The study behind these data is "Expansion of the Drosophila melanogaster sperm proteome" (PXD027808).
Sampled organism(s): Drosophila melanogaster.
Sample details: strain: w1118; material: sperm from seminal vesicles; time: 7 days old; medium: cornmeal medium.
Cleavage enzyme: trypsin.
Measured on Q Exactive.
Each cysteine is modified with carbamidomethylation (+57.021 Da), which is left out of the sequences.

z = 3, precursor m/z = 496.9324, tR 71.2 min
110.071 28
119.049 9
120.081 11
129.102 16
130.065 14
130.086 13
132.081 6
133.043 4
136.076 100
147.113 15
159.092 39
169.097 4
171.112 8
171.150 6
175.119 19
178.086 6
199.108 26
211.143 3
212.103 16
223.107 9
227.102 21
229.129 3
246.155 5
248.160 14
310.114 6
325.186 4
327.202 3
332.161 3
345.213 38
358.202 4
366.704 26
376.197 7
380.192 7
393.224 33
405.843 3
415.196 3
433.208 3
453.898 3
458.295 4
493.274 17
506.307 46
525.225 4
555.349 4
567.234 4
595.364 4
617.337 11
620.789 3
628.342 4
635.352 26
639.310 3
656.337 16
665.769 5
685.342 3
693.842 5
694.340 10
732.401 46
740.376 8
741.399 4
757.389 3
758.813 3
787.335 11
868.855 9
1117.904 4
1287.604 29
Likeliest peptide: LPNPAYTPEIFAR
Match confidence: confident, 99%
Other contenders: none found
Monoisotopic mass: 1487.7773 Da | Error: -1.3 ppm | Bond coverage: 10 of 12 | Protein: Male fertility factor kl3 (kl-3, A8Y5B7) | Protein positions: 3661-3673 | Precursor neutral mass: 1487.775 Da | Residues the ladder does not order: L1-P2, P4-A5
Interpreted peaks:
110.071 28 unknown
119.049 9 unknown
120.081 11 imm F
129.102 16 unknown
130.065 14 unknown
130.086 13 unknown
132.081 6 unknown
133.043 4 unknown
136.076 100 imm Y
147.113 15 unknown
159.092 39 unknown
169.097 4 int. PA
171.112 8 int. TP-28
171.150 6 unknown
175.119 19 y1
178.086 6 unknown
199.108 26 int. TP
211.143 3 b2
212.103 16 int. PN
223.107 9 unknown
227.102 21 int. PE
229.129 3 y2-17
246.155 5 y2
248.160 14 unknown
310.114 6 unknown
325.186 4 b3
327.202 3 unknown
332.161 3 int. PAY
345.213 38 unknown
358.202 4 unknown
366.704 26 y6^2
376.197 7 y3-17
380.192 7 int. PNPA
393.224 33 y3
405.843 3 unknown
415.196 3 unknown
433.208 3 int. PAYT
453.898 3 unknown
458.295 4 unknown
493.274 17 b5
506.307 46 y4
525.225 4 unknown
555.349 4 unknown
567.234 4 unknown
595.364 4 unknown
617.337 11 y5-18
620.789 3 unknown
628.342 4 a6
635.352 26 y5
639.310 3 b6-17
656.337 16 b6
665.769 5 unknown
685.342 3 unknown
693.842 5 unknown
694.340 10 unknown
732.401 46 y6
740.376 8 unknown
741.399 4 unknown
757.389 3 b7
758.813 3 unknown
787.335 11 unknown
868.855 9 unknown
1117.904 4 unknown
1287.604 29 unknown